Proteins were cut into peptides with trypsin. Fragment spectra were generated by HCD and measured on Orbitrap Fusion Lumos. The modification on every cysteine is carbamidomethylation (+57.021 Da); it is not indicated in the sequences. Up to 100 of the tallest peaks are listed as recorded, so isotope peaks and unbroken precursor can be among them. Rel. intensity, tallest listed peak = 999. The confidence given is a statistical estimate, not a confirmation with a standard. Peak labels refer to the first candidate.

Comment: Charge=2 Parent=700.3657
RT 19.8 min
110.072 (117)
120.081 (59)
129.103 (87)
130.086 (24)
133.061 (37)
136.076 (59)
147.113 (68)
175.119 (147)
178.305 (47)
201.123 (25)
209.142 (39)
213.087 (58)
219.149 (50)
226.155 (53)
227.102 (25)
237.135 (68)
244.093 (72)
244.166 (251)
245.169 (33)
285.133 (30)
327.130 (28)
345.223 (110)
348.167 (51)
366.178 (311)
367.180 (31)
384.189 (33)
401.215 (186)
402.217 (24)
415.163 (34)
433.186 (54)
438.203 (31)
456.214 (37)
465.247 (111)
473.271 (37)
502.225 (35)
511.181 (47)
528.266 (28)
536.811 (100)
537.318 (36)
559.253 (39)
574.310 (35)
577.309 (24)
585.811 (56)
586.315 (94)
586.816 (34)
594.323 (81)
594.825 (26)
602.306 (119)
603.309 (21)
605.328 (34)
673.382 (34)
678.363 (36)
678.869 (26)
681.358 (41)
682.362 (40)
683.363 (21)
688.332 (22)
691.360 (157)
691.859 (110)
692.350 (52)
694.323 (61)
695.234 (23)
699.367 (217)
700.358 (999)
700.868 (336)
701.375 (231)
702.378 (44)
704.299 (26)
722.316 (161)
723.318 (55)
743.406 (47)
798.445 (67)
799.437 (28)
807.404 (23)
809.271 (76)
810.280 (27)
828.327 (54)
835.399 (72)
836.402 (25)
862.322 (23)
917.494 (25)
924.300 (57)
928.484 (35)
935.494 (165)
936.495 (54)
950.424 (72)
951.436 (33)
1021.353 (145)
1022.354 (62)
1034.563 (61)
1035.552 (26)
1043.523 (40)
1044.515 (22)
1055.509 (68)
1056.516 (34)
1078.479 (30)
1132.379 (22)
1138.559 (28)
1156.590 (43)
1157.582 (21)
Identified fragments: 147.11 y_1, 244.17 y_2, 473.27 y_5, 798.45 y_8, 935.49 y_9, 1034.56 y_10, 586.32 y_11(2+), 366.18 b_3, 465.25 b_4, 602.31 b_5, 528.27 b_10(2+), 129.10 y_1-H2O, 130.09 y_1-NH3, 226.16 y_2-H2O, 681.36 y_7-H2O, 917.49 y_9-H2O, 577.31 y_11-H2O(2+), 348.17 b_3-H2O, 1138.56 b_11-H2O, 201.12 a_2, 574.31 a_5, 691.36 parent-H2O(2+), 110.07 imm H, 245.17 y_2 iso1, 367.18 b_3 iso1, 586.82 y_11(2+) iso1, 603.31 b_5 iso1, 691.86 parent-H2O(2+) iso1, 936.50 y_9 iso1
Top candidate: DIHVHVPEGATPK (90%)
Mods: none
Elemental formula: C62H98N18O19
Theoretical neutral mass: 1398.7256 Da
Precursor mass error: -6.2 ppm
Explained intensity: 31%
Stretches of unproven order: D1-I2, V6-E8, G9-A10